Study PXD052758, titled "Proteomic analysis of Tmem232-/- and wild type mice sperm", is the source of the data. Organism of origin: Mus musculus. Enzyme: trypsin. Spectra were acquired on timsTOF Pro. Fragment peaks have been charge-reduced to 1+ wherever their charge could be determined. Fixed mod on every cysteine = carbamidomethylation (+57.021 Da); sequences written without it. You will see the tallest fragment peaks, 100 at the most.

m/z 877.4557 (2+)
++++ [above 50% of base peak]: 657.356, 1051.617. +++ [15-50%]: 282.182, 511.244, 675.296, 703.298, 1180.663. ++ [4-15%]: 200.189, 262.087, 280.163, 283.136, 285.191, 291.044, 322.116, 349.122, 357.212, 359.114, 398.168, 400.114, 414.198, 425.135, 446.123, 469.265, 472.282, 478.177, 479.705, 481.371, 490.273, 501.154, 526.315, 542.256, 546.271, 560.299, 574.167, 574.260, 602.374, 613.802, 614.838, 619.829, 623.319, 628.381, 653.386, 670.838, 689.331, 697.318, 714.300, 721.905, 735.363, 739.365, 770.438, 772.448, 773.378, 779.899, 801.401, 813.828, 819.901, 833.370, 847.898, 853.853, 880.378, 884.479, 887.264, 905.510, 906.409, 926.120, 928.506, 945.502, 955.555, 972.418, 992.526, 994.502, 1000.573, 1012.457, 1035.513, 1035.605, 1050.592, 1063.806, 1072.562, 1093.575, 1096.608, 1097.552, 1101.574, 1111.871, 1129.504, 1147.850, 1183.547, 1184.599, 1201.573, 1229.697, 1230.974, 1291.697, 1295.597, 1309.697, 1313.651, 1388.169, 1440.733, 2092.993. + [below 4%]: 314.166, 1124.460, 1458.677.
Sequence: LAEMEEPALLPGENIK
P(correct): 90%
PTMs: none
Molecular formula: C77H128N18O26S
Intensity explained: 38%
Bonds covered: 7 of 15
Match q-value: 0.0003
Source protein: Phosphatidylinositol-3,5-bisphosphate 3-phosphatase MTMR2 (Mtmr2, Q9Z2D1)
Residues: 70-85
Organism: Mus musculus
Labelled peaks:
| m/z | ion |
|---|---|
| 560.299 | y5 |
| 657.356 | y6 |
| 770.438 | y7 |
| 1051.617 | y10 |
| 526.315 | y10(2+) |
| 1180.663 | y11 |
| 1309.697 | y12 |
| 1440.733 | y13 |
| 314.166 | b3 |
| 574.260 | b5 |
| 703.298 | b6 |
| 1097.552 | b10 |
| 357.212 | y3-NH3 |
| 469.265 | y9-NH3(2+) |
| 1291.697 | y12-H2O |
| 675.296 | a6 |
| 282.182 | int PAL |
| 398.168 | int PGEN |
| 414.198 | int GENI |